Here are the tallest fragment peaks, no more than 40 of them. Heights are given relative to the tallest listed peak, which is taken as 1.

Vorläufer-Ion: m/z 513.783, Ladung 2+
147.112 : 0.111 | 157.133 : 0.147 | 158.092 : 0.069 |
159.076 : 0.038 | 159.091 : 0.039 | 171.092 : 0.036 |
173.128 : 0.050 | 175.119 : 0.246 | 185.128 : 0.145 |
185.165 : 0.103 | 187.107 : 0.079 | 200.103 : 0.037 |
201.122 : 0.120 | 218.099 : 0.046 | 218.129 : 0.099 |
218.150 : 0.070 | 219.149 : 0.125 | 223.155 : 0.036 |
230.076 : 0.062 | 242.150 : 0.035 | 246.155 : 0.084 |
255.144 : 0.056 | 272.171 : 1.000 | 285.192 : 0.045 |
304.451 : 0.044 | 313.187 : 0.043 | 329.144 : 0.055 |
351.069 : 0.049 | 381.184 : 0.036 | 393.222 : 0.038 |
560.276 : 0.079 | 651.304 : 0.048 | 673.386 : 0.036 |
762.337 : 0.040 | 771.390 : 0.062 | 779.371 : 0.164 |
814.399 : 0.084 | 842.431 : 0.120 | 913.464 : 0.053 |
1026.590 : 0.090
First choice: IAAGLVDDPR
Confidence: 0.99
PTMs: none; Molecular formula: C44H75N13O15; Calculated mass: 1025.5506 Da; Explained intensity: 53%; Source protein: Heat shock protein 75 kDa, mitochondrial (TRAP1, Q12931); Residues: 678-687; Taxon: Homo sapiens; Order not shown by the fragments: L5-D8
Annotation:
157.13  a2
158.09  y1-17
175.12  y1
185.13  b2
200.10  internal-AAG
242.15  internal-AGL
255.14  y2-17
272.17  y2
285.19  a4
313.19  b4
771.39  y7
842.43  y8
913.46  y9

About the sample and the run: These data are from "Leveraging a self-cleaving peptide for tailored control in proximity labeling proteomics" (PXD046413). The material is from Homo sapiens. Recorded for this sample: material: cells; extract: streptavidin pull-down of biotinylated proteins. Protease used: trypsin. MS instrument: Q Exactive HF. The peak lists were processed by MaxQuant, which moves fragments of known charge to their 1+ m/z.